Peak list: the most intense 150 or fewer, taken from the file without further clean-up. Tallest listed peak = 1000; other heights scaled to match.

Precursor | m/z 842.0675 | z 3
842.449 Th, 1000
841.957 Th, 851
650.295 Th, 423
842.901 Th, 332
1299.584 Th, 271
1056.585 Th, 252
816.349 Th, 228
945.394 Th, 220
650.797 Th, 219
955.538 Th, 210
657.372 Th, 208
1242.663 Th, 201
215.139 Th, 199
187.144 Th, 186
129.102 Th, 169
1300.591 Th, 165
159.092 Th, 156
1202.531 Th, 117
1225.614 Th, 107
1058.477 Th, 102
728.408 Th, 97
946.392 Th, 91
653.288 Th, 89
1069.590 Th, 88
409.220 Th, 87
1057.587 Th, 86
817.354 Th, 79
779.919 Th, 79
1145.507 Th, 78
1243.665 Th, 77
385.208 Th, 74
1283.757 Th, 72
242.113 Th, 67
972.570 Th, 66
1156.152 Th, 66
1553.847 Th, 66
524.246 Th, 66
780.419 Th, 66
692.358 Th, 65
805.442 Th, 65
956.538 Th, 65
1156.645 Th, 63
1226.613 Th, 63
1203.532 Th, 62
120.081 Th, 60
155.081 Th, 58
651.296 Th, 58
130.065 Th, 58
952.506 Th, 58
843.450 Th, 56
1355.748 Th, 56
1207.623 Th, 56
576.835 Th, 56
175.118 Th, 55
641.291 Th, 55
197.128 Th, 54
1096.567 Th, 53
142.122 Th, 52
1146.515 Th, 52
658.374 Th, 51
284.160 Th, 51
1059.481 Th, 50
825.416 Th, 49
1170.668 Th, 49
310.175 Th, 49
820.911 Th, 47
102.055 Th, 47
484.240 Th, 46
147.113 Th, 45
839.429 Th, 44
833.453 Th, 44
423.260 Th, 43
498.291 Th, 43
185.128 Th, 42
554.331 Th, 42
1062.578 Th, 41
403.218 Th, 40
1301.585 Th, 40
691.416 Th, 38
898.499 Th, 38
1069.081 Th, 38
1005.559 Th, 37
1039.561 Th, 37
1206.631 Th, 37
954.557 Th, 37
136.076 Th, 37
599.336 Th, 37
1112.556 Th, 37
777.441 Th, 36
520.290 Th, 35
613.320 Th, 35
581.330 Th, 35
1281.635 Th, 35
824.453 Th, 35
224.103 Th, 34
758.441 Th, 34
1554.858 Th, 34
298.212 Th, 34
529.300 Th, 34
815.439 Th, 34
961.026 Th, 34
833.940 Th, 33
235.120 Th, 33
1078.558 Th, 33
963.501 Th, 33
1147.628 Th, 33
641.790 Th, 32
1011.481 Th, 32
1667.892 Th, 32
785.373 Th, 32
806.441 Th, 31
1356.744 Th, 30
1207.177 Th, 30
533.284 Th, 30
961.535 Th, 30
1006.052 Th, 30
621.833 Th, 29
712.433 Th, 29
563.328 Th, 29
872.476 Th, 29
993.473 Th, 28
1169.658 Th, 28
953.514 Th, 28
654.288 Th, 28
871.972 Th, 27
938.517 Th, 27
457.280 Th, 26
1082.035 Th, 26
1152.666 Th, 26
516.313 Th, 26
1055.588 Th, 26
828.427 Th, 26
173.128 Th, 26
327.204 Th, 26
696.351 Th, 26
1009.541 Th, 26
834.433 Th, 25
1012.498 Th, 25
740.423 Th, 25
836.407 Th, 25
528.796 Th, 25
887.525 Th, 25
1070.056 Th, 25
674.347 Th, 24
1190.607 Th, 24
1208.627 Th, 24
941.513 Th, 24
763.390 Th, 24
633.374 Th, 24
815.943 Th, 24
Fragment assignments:
175.118,y1 +R
409.220,y3 +SF
524.246,y4 +D
653.288,y5 +E
816.349,y6 +Y
945.394,y7 +E
1058.477,y8 +L
1145.507,y9 +S
1202.531,y10 +G
1299.584,y11 +P
650.295,y11++
215.139,b2 +IT
529.300,b5 +ADK
692.358,b6 +Y
805.442,b7 +L
952.506,b8 +F
1009.541,b9 +G
1096.567,b10 +S
1225.614,b11 +E
641.291,y11-H2O++
197.128,b2-H2O
674.347,b6-H2O
1078.558,b10-H2O
187.144,a2
155.081,int. PG
224.103,int. PGS-H2O
242.113,int. PGS
484.240,int. PGSLE
102.055,E immonium
120.081,F immonium
136.076,Y immonium
641.790,y11-H2O++ M+1
650.797,y11++ M+1
651.296,y11++ M+2
654.288,y5 M+1
806.441,b7 M+1
817.354,y6 M+1
946.392,y7 M+1
953.514,b8 M+1
1059.481,y8 M+1
1146.515,y9 M+1
1203.532,y10 M+1
1226.613,b11 M+1
1300.591,y11 M+1
1301.585,y11 M+2
Possible peptides:
* ITADKYLFGSEPGSLEYEDSFR (near certain, 99%)
Molecular formula: C114H166N26O39; Share of listed intensity explained: 36%; Cleavages seen: 17 of 21; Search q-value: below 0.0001; Protein: Vitamin B12-dependent ribonucleotide reductase (Amuc_1970, B2UNR7); Taxon: Akkermansia muciniphila
Likely also present: ITSTLTLKNPTLWTLNAPHLYK, charge 3, m/z 842.47; its peaks: y1 147.113, y2 310.175, b4 403.218, y3 423.260, y5 657.372, y6 728.408, y7 842.449, y8 955.538, b9 972.570, y9 1056.585, b11 1170.668, y10 1242.663, b12 1283.757, y11 1355.748, y13 1553.847, y14 1667.892

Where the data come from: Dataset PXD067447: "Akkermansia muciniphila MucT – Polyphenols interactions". Organism: Akkermansia muciniphila ATCC BAA-835. Sample details: strain: MucT (ATCC BAA-835); material: cells; medium: basal medium; treatment: vehicle control; time: 21 h. Proteolytic enzyme: trypsin. Instrument and fragmentation method: Orbitrap Exploris 480, HCD.